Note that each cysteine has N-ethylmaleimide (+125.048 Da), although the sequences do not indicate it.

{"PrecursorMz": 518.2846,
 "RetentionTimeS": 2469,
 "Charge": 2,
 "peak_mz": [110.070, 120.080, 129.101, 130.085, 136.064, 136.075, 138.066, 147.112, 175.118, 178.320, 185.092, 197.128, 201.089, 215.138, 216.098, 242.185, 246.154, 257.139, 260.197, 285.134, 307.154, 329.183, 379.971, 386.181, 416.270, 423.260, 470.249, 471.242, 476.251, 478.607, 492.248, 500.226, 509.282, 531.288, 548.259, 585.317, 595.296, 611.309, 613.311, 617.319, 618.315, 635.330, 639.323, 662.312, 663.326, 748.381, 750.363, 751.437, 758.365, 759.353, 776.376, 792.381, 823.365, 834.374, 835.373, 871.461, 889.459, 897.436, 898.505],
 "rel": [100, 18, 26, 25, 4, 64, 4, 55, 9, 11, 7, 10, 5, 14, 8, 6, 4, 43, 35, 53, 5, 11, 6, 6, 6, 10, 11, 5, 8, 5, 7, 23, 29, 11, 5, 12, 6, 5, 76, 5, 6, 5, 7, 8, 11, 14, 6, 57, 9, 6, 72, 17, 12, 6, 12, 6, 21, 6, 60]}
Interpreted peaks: y1 (147.11) | y2 (260.20) | y3 (423.26) | y6 (751.44) | y7 (898.51) | b2 (285.13) | b3 (386.18) | b4 (500.23) | b5 (613.31) | b5 2+ (307.15) | b6 (776.38) | b7 (889.46) | y1-H2O (129.10) | y1-NH3 (130.09) | y2-H2O (242.19) | b5-H2O (595.30) | b6-H2O (758.37) | b6-NH3 (759.35) | a2 (257.14) | a5 (585.32) | a6 (748.38) | precursor-H2O 2+ (509.28) | internal TN (216.10) | internal TNL (329.18) | internal FTNL (476.25) | internal TNLY (492.25) | immonium H (110.07) | immonium F (120.08) | immonium Y (136.08)
Matches: {"HFTNLYIK": "confident, 99%"}
Elemental formula: C50H74N12O12; Error: -0.3 ppm; Share of listed intensity explained: 79%; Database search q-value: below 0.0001; Order not fixed by the main ion series: none

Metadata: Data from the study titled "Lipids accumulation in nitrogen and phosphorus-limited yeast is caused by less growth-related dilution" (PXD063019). Organisms in this study: Yarrowia lipolytica and Rhodotorula toruloides. Sample conditions: strain: IFO0880; material: cells; method: label-free data-dependent acquisition, Orbitrap Fusion Lumos. Protein cleavage by trypsin. The data were collected using HCD fragmentation.